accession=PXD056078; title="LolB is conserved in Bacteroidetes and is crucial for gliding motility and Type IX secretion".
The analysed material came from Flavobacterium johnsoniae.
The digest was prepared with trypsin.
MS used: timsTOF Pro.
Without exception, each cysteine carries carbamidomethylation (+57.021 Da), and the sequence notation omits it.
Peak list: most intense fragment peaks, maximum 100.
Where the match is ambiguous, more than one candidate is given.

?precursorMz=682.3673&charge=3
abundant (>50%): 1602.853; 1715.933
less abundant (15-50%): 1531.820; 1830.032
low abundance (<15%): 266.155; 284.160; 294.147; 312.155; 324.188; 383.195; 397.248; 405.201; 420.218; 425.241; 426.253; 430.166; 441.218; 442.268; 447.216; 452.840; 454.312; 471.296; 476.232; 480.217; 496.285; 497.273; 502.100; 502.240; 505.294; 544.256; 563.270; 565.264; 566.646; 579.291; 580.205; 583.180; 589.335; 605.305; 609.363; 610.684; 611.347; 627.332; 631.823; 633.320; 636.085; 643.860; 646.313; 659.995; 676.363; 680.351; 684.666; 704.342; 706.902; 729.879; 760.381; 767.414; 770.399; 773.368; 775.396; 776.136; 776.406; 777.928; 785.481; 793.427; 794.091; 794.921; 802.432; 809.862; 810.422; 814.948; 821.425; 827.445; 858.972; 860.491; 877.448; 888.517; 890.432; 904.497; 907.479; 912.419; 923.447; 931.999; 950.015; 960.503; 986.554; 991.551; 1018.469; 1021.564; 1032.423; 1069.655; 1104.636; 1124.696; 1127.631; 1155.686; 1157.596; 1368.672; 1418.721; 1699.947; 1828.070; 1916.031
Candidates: {"ESLLALRPEIYGNIAEEK": "99%"}
Error: -2.0 ppm
Bond coverage: 12 of 17
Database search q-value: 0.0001
Precursor neutral mass: 2044.080 Da
Order not fixed by the main ion series: S2-L3, P8-E9, G12-I14
Assigned peaks:
405.201: y3
476.232: y4
760.381: y7
923.447: y8
631.823: y11^2
1418.721: y12
1531.820: y13
1602.853: y14
1715.933: y15
1916.031: y17
505.294: b9^2
950.015: b17^2
793.427: y14-NH3^2
312.155: b3-H2O
425.241: b4-H2O
496.285: b5-H2O
609.363: b6-H2O
991.551: b9-H2O
1104.636: b10-H2O
676.363: parent-H2O^3
454.312: internal LALR
Probable co-eluting peptide: KIAELGIYPAVDPLDSTSR, 3+, precursor 682.37. Ions: b4 442.268, y7 775.396, b8 888.517, b11 1155.686